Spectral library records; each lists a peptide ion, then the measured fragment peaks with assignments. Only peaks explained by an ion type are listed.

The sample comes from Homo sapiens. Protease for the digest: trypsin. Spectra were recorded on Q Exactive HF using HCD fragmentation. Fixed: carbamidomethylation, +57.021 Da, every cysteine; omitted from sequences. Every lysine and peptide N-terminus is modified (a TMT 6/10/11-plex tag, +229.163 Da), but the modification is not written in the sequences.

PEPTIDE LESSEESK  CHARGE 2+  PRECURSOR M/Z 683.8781
230.170, 999 [whole tag]
315.259, 142 [a1]
343.254, 183 [b1]
376.276, 152 [y1]
444.302, 86 [a2]
463.307, 202 [y2]
472.297, 197 [b2]
531.334, 34 [a3]
559.328, 84 [b3]
592.350, 114 [y3]
618.366, 31 [a4]
628.351, 24 [b4-H2O]
646.360, 72 [b4]
674.872, 33 [parent-H2O²⁺]
721.392, 41 [y4]
747.408, 62 [a5]
775.404, 112 [b5]
808.425, 77 [y5]
876.451, 63 [a6]
895.457, 140 [y6]
904.443, 144 [b6]
991.480, 46 [b7]
1006.489, 43 [y7-H2O]
1024.499, 104 [y7]
Conf.: firm, 99%

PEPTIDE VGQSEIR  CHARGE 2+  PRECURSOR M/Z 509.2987
112.087, 103 [imm R-NH3]
157.108, 39 [y1-H2O]
158.092, 271 [y1-NH3]
175.119, 933 [y1]
186.087, 74 [int GQ]
199.071, 32 [int SE-H2O]
216.098, 24 [int QS]
217.082, 97 [int SE]
230.170, 759 [whole tag]
255.109, 30 [int GQS-H2O]
271.176, 151 [y2-NH3]
273.119, 51 [int GQS]
288.203, 999 [y2]
301.243, 208 [a1]
329.238, 190 [b1]
386.259, 133 [b2]
402.162, 42 [int GQSE]
486.323, 129 [a3]
487.251, 32 [y4-NH3]
504.277, 58 [y4]
514.318, 332 [b3]
573.356, 156 [a4]
583.340, 139 [b4-H2O]
601.350, 378 [b4]
632.336, 24 [y5]
671.346, 26 [y6-H2O]
689.357, 285 [y6]
702.398, 360 [a5]
712.382, 73 [b5-H2O]
730.393, 553 [b5]
815.482, 54 [a6]
843.476, 33 [b6]
Conf.: firm, 99%